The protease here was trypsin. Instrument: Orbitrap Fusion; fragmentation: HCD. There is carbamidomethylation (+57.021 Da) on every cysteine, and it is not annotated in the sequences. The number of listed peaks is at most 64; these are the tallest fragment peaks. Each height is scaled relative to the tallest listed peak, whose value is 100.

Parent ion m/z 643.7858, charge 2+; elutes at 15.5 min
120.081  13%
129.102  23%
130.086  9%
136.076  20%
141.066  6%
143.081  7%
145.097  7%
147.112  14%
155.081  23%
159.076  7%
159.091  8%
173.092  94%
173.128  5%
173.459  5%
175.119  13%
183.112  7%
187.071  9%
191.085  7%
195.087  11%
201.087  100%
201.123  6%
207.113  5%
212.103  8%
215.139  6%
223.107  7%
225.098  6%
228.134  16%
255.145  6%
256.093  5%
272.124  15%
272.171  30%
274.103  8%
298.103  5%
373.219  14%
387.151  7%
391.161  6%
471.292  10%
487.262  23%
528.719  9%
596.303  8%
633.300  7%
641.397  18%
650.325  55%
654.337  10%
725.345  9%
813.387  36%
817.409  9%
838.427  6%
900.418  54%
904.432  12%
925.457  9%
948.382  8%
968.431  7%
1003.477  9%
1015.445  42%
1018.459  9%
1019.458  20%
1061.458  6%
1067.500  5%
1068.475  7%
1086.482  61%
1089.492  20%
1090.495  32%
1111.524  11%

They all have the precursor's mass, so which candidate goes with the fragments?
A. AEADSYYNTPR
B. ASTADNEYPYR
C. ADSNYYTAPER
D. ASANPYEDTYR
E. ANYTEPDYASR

A. Matched ions (b and y): 12 for A, 2 for B, 3 for C, 2 for D and 1 for E.

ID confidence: confident
Peak annotations:
136.076 → Imm-Y
159.076 → internal AD-CO
173.092 → a2
175.119 → y1
187.071 → internal AD
201.087 → b2
255.145 → y2-NH3
256.093 → internal ADS-H2O
272.124 → b3
272.171 → y2
274.103 → internal ADS
373.219 → y3
387.151 → b4
487.262 → y4
633.300 → y5-NH3
650.325 → y5
813.387 → y6
900.418 → y7
1015.445 → y8
1068.475 → y9-H2O
1086.482 → y9